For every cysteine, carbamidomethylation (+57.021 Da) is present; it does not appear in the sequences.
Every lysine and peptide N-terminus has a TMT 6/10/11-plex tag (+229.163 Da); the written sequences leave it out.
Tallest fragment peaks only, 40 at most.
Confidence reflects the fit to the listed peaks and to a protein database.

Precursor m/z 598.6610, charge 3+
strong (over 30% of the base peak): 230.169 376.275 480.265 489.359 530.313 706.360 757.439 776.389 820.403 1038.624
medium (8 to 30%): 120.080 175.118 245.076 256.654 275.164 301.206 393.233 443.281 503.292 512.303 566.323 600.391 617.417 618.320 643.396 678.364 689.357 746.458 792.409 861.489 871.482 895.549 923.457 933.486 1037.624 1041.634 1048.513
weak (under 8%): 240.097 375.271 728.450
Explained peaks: y1 +K = 376.275, y2 +I = 489.359, y3 +Q = 617.417, y4 +E = 746.458, y5 +D = 861.489, b1 +Y = 393.233, b2 +S = 480.265, b4 +PE = 706.360, b5 +N = 820.403, b6 +L = 933.486, b7 +D = 1048.513, y3-NH3 = 600.391, y4-H2O = 728.450, a4 = 678.364, a5 = 792.409, int. DE = 245.076, whole tag = 230.169
Putative peptide: YSPENLDEQIK [confident, 99%]
Modifications: only the fixed ones
Theoretical neutral mass: 1792.9613 Da
Backbone bonds with an ion: 9 of 10
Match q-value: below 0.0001
Protein match: Acyl-CoA dehydrogenase family member 9 (ACAD9, A0ABI7WV79)
Protein positions: 589-599
Protein's organism: Felis catus
Neutral mass: 1792.961 Da
Order not shown by the fragments: P3-E4

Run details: Sample species: Felis catus. Recorded for this sample: material: kidney cortex. The enzyme used for digestion was trypsin. The spectra were recorded on Orbitrap Fusion Lumos.